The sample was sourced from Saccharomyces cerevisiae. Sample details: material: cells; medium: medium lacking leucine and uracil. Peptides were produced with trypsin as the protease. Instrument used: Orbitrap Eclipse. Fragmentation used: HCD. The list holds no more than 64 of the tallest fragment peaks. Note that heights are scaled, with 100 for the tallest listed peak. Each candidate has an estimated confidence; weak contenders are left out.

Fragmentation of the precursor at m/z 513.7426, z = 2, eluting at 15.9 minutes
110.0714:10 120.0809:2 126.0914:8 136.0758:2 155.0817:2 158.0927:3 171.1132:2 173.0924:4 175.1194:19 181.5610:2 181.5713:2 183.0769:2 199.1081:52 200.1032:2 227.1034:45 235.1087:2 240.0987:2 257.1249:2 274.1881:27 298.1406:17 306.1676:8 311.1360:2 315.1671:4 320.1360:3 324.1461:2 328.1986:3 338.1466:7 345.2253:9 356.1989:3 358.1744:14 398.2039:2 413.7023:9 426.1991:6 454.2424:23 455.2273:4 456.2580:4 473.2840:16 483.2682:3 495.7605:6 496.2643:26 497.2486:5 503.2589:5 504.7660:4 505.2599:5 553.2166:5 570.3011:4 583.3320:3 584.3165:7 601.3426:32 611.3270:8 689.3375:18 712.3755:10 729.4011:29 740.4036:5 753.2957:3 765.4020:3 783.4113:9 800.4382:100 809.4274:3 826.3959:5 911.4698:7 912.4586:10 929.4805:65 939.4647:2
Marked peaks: y2 = 274.1881 | y1 = 175.1194 | y5 = 689.3375 | imm. H = 110.0714 | y6^2 = 413.7023 | b3 = 338.1466 | y4 = 503.2589 | y6 = 826.3959 | a2 = 173.0924 | b6 = 753.2957 | b3-H2O = 320.1360 | y1-NH3 = 158.0927 | b2-H2O = 183.0769
Possible sequences:
* AEHWNDVR (0.99)
Modified residues: none
Theoretical neutral mass: 1025.4679 Da
Matched intensity: 16%
Source protein: Methionine aminopeptidase 2 (MAP2, P38174)
Taxon: Saccharomyces cerevisiae